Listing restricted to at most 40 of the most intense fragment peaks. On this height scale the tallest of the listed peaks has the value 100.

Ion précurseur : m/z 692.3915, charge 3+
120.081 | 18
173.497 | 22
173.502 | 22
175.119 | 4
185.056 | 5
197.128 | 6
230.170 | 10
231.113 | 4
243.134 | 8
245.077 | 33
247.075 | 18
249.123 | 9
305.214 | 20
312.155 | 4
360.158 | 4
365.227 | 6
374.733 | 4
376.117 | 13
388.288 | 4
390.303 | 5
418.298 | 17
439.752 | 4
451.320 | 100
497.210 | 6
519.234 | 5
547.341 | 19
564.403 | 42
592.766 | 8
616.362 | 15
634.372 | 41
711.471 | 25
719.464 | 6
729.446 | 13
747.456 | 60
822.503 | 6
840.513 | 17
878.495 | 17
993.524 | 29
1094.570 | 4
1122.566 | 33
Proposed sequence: [+304.2071]-IESLMDEIEFLK[+304.2071]
Conf.: firm, 99%
Chemical formula: C82[13C]14H157N15[15N]4O28S; Calculated mass: 2074.1517 Da; Cleavages seen: 11 of 11; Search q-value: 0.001; From protein: Peripherin (Prph, P21807); Organism: Rattus norvegicus; Measured neutral mass: 2074.153 Da; Residues whose order the peaks leave open: none
Marked peaks:
120.081 | 18 (imm. F)
173.497 | 22 (unknown)
173.502 | 22 (unknown)
175.119 | 4 (unknown)
185.056 | 5 (unknown)
197.128 | 6 (unknown)
230.170 | 10 (unknown)
231.113 | 4 (unknown)
243.134 | 8 (EI internal)
245.077 | 33 (DE internal)
247.075 | 18 (MD internal)
249.123 | 9 (unknown)
305.214 | 20 (whole tag)
312.155 | 4 (unknown)
360.158 | 4 (LMD internal)
365.227 | 6 (unknown)
374.733 | 4 (unknown)
376.117 | 13 (MDE internal)
388.288 | 4 (unknown)
390.303 | 5 (a1)
418.298 | 17 (b1)
439.752 | 4 (unknown)
451.320 | 100 (y1)
497.210 | 6 (unknown)
519.234 | 5 (unknown)
547.341 | 19 (b2)
564.403 | 42 (y2)
592.766 | 8 (unknown)
616.362 | 15 (b3-18)
634.372 | 41 (b3)
711.471 | 25 (y3)
719.464 | 6 (a4)
729.446 | 13 (b4-18)
747.456 | 60 (b4)
822.503 | 6 (y4-18)
840.513 | 17 (y4)
878.495 | 17 (b5)
993.524 | 29 (b6)
1094.570 | 4 (a7)
1122.566 | 33 (b7)

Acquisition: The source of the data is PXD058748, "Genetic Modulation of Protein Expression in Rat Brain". This one is from Rattus norvegicus. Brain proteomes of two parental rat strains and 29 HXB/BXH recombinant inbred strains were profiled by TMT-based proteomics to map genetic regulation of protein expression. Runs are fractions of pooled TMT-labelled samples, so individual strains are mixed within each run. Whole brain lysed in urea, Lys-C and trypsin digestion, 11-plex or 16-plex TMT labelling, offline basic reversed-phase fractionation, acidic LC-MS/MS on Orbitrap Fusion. Peptides were generated by digestion with trypsin. Acquisition: HCD on Orbitrap Fusion.